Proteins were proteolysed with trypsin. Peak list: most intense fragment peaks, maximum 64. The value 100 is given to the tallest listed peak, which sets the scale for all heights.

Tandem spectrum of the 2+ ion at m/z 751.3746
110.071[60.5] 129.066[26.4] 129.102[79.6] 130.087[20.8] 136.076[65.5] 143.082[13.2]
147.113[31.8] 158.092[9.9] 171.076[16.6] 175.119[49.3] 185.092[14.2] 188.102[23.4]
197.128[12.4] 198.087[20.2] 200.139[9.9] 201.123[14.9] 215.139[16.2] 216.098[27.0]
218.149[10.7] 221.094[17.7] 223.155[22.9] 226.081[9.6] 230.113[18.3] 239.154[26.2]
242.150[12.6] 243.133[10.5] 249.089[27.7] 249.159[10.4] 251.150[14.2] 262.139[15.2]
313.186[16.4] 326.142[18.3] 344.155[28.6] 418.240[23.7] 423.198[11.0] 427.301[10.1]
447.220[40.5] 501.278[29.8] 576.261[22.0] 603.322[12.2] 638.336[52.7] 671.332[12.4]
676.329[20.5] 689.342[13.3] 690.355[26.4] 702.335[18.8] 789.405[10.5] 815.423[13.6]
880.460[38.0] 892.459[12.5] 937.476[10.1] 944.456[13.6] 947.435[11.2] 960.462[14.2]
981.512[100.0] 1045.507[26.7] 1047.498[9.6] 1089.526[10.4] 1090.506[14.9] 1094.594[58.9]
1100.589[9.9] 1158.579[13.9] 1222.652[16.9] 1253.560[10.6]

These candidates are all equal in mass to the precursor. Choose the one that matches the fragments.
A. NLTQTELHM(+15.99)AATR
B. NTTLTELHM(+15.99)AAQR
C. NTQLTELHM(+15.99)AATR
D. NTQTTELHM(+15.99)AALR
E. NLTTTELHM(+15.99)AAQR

C

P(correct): 0.99
Marked peaks: y(1) 175.12 | y(4) 418.24 | y(6) 702.34 | y(7) 815.42 | y(8) 944.46 | y(9) 1045.51 | y(10) 1158.58 | b(2) 216.10 | b(3) 344.16 | b(8) 937.48 | y(1)-NH3 158.09 | y(5)-CH4SO 501.28 | y(6)-CH4SO 638.34 | y(8)-CH4SO 880.46 | y(9)-CH4SO 981.51 | y(10)-CH4SO 1094.59 | y(11)-CH4SO 1222.65 | b(2)-H2O 198.09 | b(3)-H2O 326.14 | a(2) 188.10 | immonium H 110.07
Probably co-isolated: M(+15.99)TYEGDVLEGQDK [z=2] - y(1) 147.11 | b(2) 249.09 | y(2) 262.14 | y(4) 447.22 | y(5) 576.26 | y(6) 689.34 | y(9) 960.46